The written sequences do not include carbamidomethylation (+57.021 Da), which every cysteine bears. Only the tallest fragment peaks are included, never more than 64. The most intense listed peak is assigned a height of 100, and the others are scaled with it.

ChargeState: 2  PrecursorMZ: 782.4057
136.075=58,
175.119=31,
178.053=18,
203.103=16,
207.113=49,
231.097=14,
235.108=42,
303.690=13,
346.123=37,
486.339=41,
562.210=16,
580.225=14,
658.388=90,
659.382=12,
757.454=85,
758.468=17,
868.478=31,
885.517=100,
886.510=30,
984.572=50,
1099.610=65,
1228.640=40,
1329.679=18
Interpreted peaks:
175.12 → y1
486.34 → y4
658.39 → y6
757.45 → y7
885.52 → y8
1099.61 → y10
235.11 → b2
580.23 → b5
562.21 → b5-H2O
207.11 → a2
203.10 → int. TE-CO
231.10 → int. TE
346.12 → int. TED
136.08 → Y immonium
Assignment: YATEDVQVGDVLVR, high
Molecular formula: C68H110N18O24 | Theoretical neutral mass: 1562.7940 Da | Source protein: Cytochrome P450 (RAM_36010, A0A9R0UCE0) | Location: 291-304 | Taxon: Amycolatopsis mediterranei

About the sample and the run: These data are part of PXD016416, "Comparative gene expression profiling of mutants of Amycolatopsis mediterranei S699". The sample material stems from Amycolatopsis mediterranei S699. Recorded for this sample: material: cells. Proteolysis was carried out with trypsin. Note that the instrument was Q Exactive.